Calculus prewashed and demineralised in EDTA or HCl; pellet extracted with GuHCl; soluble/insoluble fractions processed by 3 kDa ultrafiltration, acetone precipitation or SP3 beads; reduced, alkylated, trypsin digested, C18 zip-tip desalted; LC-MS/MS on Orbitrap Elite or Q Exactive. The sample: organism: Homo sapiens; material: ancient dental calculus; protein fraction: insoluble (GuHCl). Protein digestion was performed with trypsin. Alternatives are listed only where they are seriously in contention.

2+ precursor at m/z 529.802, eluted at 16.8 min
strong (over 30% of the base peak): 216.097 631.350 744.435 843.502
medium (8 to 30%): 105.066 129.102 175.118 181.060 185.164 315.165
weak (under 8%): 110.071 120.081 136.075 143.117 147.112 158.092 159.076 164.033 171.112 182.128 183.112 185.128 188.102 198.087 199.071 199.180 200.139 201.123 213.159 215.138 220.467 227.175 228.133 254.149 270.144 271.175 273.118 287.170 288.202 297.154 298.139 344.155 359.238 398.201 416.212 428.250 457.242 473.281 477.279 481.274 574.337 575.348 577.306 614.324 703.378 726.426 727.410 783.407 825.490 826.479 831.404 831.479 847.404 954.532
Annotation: y1 +R = 175.118; y2 +I = 288.202; y3 +A = 359.238; y4 +N = 473.281; y6 +TG = 631.350; y7 +L = 744.435; y8 +V = 843.502; b2 +SQ = 216.097; b3 +V = 315.165; b4 +L = 428.250; y1-NH3 = 158.092; y2-NH3 = 271.175; y6-NH3 = 614.324; y7-H2O = 726.426; y7-NH3 = 727.410; y8-H2O = 825.490; y8-NH3 = 826.479; y9-NH3 = 954.532; y9-H2O++ = 477.279; b2-H2O = 198.087; b2-NH3 = 199.071; b3-H2O = 297.154; b3-NH3 = 298.139; a2 = 188.102; a3 = 287.170; int TG = 159.076; int AI = 185.128; int VL-CO = 185.164; int QV-CO = 200.139; int VL = 213.159; int LT = 215.138; int QV = 228.133; int TGN = 273.118; int TGNA = 344.155
Peptide call: SQVLTGNAIR
Estimated probability: 0.99
Alternatives: none found
Modifications: none
Chemical formula: C44H79N15O15
Calculated mass: 1057.5880 Da
Matched intensity: 79%
Bonds covered: 7 of 9